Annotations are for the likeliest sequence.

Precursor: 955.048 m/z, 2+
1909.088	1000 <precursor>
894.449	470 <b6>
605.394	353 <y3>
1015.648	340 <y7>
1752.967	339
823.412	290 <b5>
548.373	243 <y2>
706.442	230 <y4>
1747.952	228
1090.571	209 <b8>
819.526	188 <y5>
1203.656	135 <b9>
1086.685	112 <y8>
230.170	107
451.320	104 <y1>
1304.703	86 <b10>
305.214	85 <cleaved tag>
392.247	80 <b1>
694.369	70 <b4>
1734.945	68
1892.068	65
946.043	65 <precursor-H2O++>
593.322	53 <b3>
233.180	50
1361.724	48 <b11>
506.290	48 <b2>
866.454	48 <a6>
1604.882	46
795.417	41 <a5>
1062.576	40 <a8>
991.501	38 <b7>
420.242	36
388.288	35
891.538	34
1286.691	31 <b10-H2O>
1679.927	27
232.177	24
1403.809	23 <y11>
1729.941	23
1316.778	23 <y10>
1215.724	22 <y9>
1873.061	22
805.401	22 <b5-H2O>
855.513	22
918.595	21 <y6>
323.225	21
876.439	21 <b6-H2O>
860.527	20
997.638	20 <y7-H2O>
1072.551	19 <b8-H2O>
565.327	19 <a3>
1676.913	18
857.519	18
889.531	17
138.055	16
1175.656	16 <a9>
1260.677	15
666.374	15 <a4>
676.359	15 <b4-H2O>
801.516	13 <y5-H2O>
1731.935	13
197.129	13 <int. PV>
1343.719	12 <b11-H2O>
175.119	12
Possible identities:
  [TMTpro]-SNSTEAPVLTGPK[TMTpro] - very strong
Modifications: a TMTpro tag on the N-terminus and a TMTpro tag on K13
Monoisotopic mass: 1908.0813 Da
Explained intensity: 79%
Cleavages seen: 12 of 12
Order not fixed by the main ion series: none

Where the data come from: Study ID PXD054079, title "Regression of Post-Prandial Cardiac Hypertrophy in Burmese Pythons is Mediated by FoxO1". Species: Python bivittatus. The proteins underwent trypsin digestion. Tandem mass spectra were obtained on Q Exactive HF-X. Peaks come from MaxQuant's processed lists, in which most multiply charged fragments are given as 1+.